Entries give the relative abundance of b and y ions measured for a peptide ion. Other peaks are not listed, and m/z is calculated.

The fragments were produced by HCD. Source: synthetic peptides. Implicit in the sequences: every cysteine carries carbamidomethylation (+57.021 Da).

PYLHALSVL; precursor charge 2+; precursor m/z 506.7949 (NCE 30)
(132.1019 | 80) "y1+"
(231.1703 | 34) "y2+"
(256.1368 | 11) "b4++"
(261.1234 | 14) "b2+"
(291.6554 | 27) "b5++"
(348.1974 | 34) "b6++"
(374.2074 | 6) "b3+"
(391.7134 | 100) "b7++"
(441.2476 | 6) "b8++"
(511.2664 | 23) "b4+"
(582.3035 | 56) "b5+"
(695.3875 | 47) "b6+"
(752.4665 | 6) "y7+"
(782.4196 | 86) "b7+"
(881.4880 | 11) "b8+"

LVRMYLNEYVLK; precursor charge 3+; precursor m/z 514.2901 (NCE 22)
(147.1128 | 15) "y1+"
(213.1598 | 9) "b2+"
(250.6543 | 4) "b4++"
(260.1969 | 15) "y2+"
(261.6679 | 2) "y4++"
(326.1892 | 2) "y5++"
(332.1860 | 24) "b5++"
(359.2653 | 16) "y3+"
(369.2609 | 4) "b3+"
(383.2107 | 19) "y6++"
(388.7280 | 31) "b6++"
(439.7527 | 11) "y7++"
(445.7495 | 18) "b7++"
(500.3014 | 8) "b4+"
(510.2708 | 19) "b8++"
(521.2844 | 1) "y8++"
(522.3286 | 43) "y4+"
(591.8024 | 7) "b9++"
(641.3367 | 6) "b10++"
(651.3712 | 45) "y5+"
(663.3647 | 82) "b5+"
(664.8552 | 52) "y10++"
(697.8787 | 2) "b11++"
(714.3894 | 29) "y11++"
(765.4141 | 100) "y6+"
(776.4487 | 30) "b6+"
(878.4982 | 12) "y7+"
(890.4917 | 10) "b7+"
(1019.5342 | 5) "b8+"
(1041.5615 | 2) "y8+"
(1182.5975 | 2) "b9+"
(1281.6660 | 2) "b10+"

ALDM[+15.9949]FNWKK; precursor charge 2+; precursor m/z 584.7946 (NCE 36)
(147.1128 | 79) "y1+"
(185.1284 | 100) "b2+"
(275.2078 | 73) "y2+"
(300.1554 | 68) "b3+"
(435.2206 | 25) "y6++"
(447.1908 | 11) "b4+"
(461.2871 | 55) "y3+"
(492.7340 | 48) "y7++"
(549.2761 | 21) "y8++"
(575.3300 | 55) "y4+"
(708.3021 | 4) "b6+"
(722.3984 | 91) "y5+"
(869.4338 | 50) "y6+"
(984.4608 | 96) "y7+"

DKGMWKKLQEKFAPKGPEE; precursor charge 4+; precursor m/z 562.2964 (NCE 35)
(148.0604 | 94) "y1+"
(244.1292 | 19) "b2+"
(277.1030 | 3) "y2+"
(301.1506 | 8) "b3+"
(328.6661 | 28) "y6++"
(364.1847 | 4) "y7++"
(374.1558 | 15) "y3+"
(431.1772 | 25) "y4+"
(432.1911 | 12) "b4+"
(437.7338 | 7) "b7++"
(458.2517 | 15) "b11+++"
(494.2758 | 5) "b8++"
(500.9401 | 3) "y13+++"
(501.7664 | 5) "y9++"
(507.2745 | 15) "b12+++"
(530.9536 | 24) "b13+++"
(558.3051 | 23) "b9++"
(559.2722 | 13) "y5+"
(563.3044 | 14) "b14+++"
(605.6649 | 4) "y15+++"
(606.0028 | 10) "b15+++"
(618.2704 | 7) "b5+"
(622.8264 | 9) "b10++"
(625.0099 | 4) "b16+++"
(649.3450 | 3) "y16+++"
(656.3250 | 100) "y6+"
(668.3522 | 40) "y17+++"
(686.8590 | 28) "y12++"
(700.3751 | 14) "b18+++"
(711.0505 | 2) "y18+++"
(727.3621 | 32) "y7+"
(746.3654 | 5) "b6+"
(750.9065 | 11) "y13++"
(760.4081 | 5) "b12++"
(795.9267 | 11) "b13++"
(814.9540 | 4) "y14++"
(874.4305 | 16) "y8+"
(907.9936 | 4) "y15++"
(908.5005 | 4) "b15++"
(987.5444 | 2) "b8+"
(1002.5255 | 4) "y9+"

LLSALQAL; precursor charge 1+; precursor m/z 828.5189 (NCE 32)
(132.1019 | 22) "y1+"
(227.1754 | 50) "b2+"
(314.2074 | 42) "b3+"
(331.1976 | 24) "y3+"
(385.2445 | 100) "b4+"
(444.2816 | 6) "y4+"
(498.3286 | 37) "b5+"
(626.3872 | 14) "b6+"
(697.4243 | 17) "b7+"

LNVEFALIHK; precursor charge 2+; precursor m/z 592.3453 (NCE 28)
(147.1128 | 13) "y1+"
(228.1343 | 100) "b2+"
(284.1717 | 33) "y2+"
(327.2027 | 22) "b3+"
(364.7263 | 1) "y6++"
(397.2558 | 15) "y3+"
(429.2476 | 2) "y7++"
(456.2453 | 10) "b4+"
(478.7818 | 21) "y8++"
(510.3398 | 10) "y4+"
(535.8033 | 24) "y9++"
(581.3770 | 22) "y5+"
(603.3137 | 2) "b5+"
(674.3508 | 6) "b6+"
(728.4454 | 52) "y6+"
(787.4349 | 5) "b7+"
(857.4880 | 61) "y7+"
(900.5189 | 2) "b8+"
(956.5564 | 57) "y8+"
(1037.5779 | 3) "b9+"
(1070.5994 | 9) "y9+"

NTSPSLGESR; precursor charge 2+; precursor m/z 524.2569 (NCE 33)
(175.1190 | 2) "y1+"
(216.0979 | 50) "b2+"
(262.1510 | 15) "y2+"
(303.1299 | 4) "b3+"
(373.1956 | 26) "y7++"
(391.1936 | 1) "y3+"
(416.7116 | 6) "y8++"
(448.2150 | 17) "y4+"
(561.2991 | 9) "y5+"
(648.3311 | 15) "y6+"
(745.3839 | 100) "y7+"
(832.4159 | 44) "y8+"
(933.4636 | 1) "y9+"

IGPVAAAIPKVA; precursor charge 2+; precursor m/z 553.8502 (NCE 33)
(171.1128 | 6) "b2+"
(189.1234 | 9) "y2+"
(268.1656 | 20) "b3+"
(317.2183 | 5) "y3+"
(367.2340 | 7) "b4+"
(414.2711 | 100) "y4+"
(438.2711 | 6) "b5+"
(468.7975 | 26) "y10++"
(497.3082 | 3) "y11++"
(509.3264 | 4) "b11++"
(527.3552 | 10) "y5+"
(580.3453 | 17) "b7+"
(598.3923 | 11) "y6+"
(669.4294 | 20) "y7+"
(693.4294 | 4) "b8+"
(740.4665 | 29) "y8+"
(839.5349 | 5) "y9+"
(936.5877 | 2) "y10+"
(993.6091 | 8) "y11+"

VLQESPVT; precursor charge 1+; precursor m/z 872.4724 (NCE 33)
(213.1598 | 34) "b2+"
(219.1339 | 12) "y2+"
(316.1867 | 100) "y3+"
(341.2183 | 58) "b3+"
(403.2187 | 38) "y4+"
(470.2609 | 29) "b4+"
(557.2930 | 15) "b5+"
(654.3457 | 11) "b6+"

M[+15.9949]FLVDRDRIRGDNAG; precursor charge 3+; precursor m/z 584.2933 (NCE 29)
(429.7307 | 67) "y8++"
(565.2947 | 100) "y10++"

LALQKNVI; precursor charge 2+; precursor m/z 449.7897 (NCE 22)
(132.1019 | 52) "y1+"
(185.1284 | 90) "b2+"
(231.1703 | 9) "y2+"
(298.2125 | 14) "b3+"
(334.7081 | 9) "b6++"
(345.2133 | 2) "y3+"
(357.7291 | 74) "y6++"
(384.2423 | 28) "b7++"
(393.2476 | 6) "y7++"
(426.2711 | 9) "b4+"
(473.3082 | 26) "y4+"
(554.3661 | 8) "b5+"
(601.3668 | 47) "y5+"
(668.4090 | 40) "b6+"
(714.4509 | 100) "y6+"
(767.4774 | 73) "b7+"
(785.4880 | 46) "y7+"